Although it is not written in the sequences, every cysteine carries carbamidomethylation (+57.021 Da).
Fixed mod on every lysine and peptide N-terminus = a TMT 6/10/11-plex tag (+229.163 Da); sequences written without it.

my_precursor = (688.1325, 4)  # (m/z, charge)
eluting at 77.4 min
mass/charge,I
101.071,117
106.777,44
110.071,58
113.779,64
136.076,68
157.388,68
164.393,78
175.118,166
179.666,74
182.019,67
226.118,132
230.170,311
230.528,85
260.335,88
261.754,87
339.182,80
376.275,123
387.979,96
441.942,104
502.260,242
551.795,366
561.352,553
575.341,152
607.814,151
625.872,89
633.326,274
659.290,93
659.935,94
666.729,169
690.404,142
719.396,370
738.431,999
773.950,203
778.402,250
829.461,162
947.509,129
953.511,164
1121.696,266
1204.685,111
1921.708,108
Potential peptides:
1) M(ox)VVSGLDGAQAPQEPPKQGLPR (prob. 90%)
Modifications: oxidation on M1; Theoretical neutral mass: 2748.4998 Da; Mass error: +0.4 ppm; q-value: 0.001; Protein: Fatty acid synthase (FASN, A0ABI7YDG3); Position in protein: 1314-1335; Neutral mass: 2748.501 Da; Order taken from the database: M1-V3, S4-G5, L6-D7, G8-Q10, P12-Q13, P15-P21
Annotation: imm. Q (101.071), y1 (175.118), int. PQ (226.118), tag ion (230.170), y8++ (561.352), b3 (575.341), y9++ (625.872), b5 (719.396), y11++ (738.431), y12++ (773.950), y13-NH3++ (829.461), b7 (947.509), y8 (1121.696)

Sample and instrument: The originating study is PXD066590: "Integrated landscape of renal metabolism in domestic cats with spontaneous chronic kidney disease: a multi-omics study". The sample material stems from Felis catus. Enzyme: trypsin. The spectra were recorded on Orbitrap Fusion Lumos.